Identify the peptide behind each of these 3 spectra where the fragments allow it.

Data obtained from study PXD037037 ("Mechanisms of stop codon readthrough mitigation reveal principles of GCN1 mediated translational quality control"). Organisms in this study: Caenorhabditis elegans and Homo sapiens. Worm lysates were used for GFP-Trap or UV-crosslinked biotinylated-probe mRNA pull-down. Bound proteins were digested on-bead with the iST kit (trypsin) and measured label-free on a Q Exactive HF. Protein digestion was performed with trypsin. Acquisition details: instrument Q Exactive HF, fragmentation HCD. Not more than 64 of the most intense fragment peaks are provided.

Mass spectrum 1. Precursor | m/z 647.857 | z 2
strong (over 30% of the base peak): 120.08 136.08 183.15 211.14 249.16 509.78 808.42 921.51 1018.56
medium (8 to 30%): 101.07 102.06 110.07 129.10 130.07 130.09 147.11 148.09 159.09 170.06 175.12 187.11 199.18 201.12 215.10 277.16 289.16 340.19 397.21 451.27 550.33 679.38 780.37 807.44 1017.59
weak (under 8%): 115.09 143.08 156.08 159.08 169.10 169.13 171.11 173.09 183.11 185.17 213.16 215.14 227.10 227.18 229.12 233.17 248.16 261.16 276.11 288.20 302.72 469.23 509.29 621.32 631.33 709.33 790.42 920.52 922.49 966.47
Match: LYPLQ[+0.9840]EVYIR
Confidence: 0.95
Next best: n/a
Mods: deamidation on Q5; Monoisotopic mass: 1293.6969 Da; Explained intensity: 59%; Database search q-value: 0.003; Protein match: Small ribosomal subunit protein eS1 (rps-3A, P48154)
Interpreted peaks: 102.06 = imm. E, 136.08 = imm. Y, 175.12 = y_1, 183.15 = int. PL-CO, 201.12 = int. EV-CO, 211.14 = int. PL, 229.12 = int. EV, 249.16 = a_2, 277.16 = b_2, 288.20 = y_2, 340.19 = y_5^2, 451.27 = y_3, 469.23 = int. PLQ[+0.9840]E, 509.78 = y_8^2, 550.33 = y_4, 679.38 = y_5, 790.42 = y_6-H2O, 808.42 = y_6, 921.51 = y_7, 1018.56 = y_8

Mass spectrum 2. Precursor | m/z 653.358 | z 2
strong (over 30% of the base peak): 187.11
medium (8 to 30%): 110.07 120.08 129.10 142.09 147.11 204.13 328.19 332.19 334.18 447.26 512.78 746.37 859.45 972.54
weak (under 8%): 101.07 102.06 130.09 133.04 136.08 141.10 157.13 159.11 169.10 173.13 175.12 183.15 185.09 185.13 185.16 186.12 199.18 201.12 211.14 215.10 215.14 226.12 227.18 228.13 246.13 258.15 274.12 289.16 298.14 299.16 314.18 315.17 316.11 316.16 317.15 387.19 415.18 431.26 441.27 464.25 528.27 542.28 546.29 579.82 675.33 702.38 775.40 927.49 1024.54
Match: FK[+58.0055]LIAEDVQGK
Confidence: 0.75
Next best: n/a
Interpreted peaks: 101.07 = imm. Q, 102.06 = imm. E, 120.08 = imm. F, 129.10 = y_1-H2O, 130.09 = y_1-NH3, 147.11 = y_1, 157.13 = int. IA-CO, 185.13 = int. IA, 186.12 = y_2-H2O, 187.11 = y_2-NH3, 199.18 = int. LI-CO, 204.13 = y_2, 215.10 = int. DV, 227.18 = int. LI, 228.13 = int. VQ, 314.18 = y_3-H2O, 315.17 = y_3-NH3, 316.11 = int. AED, 316.16 = b_2-H2O, 317.15 = b_2-NH3, 332.19 = y_3, 334.18 = b_2, 415.18 = int. AEDV, 431.26 = y_4, 447.26 = b_3, 546.29 = y_5, 579.82 = y_10^2, 675.33 = y_6, 746.37 = y_7, 859.45 = y_8, 972.54 = y_9

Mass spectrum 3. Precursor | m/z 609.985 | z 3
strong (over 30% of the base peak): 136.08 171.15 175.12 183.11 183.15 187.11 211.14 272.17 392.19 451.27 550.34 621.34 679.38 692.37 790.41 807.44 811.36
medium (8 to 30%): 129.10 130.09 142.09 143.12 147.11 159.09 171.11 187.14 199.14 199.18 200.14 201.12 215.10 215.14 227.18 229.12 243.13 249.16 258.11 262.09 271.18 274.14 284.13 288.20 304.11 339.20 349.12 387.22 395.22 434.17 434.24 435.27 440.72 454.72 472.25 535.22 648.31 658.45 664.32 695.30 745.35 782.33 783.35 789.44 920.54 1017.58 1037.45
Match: TC[+57.0215]SK[+58.0055]LYPLQEVYIR
Confidence: 0.75
Next best: n/a
Interpreted peaks: 136.08 = imm. Y, 175.12 = y_1, 262.09 = b_2, 271.18 = y_2-NH3, 288.20 = y_2, 339.20 = int. PLQ, 349.12 = b_3, 387.22 = int. SK[+58.0055]L, 395.22 = y_6-H2O^2, 434.17 = int. C[+57.0215]SK[+58.0055], 434.24 = y_3-NH3, 451.27 = y_3, 454.72 = b_7^2, 535.22 = b_4, 550.34 = y_4, 648.31 = b_5, 679.38 = y_5, 789.44 = y_6-H2O, 790.41 = y_6-NH3, 807.44 = y_6, 811.36 = b_6, 1017.58 = y_8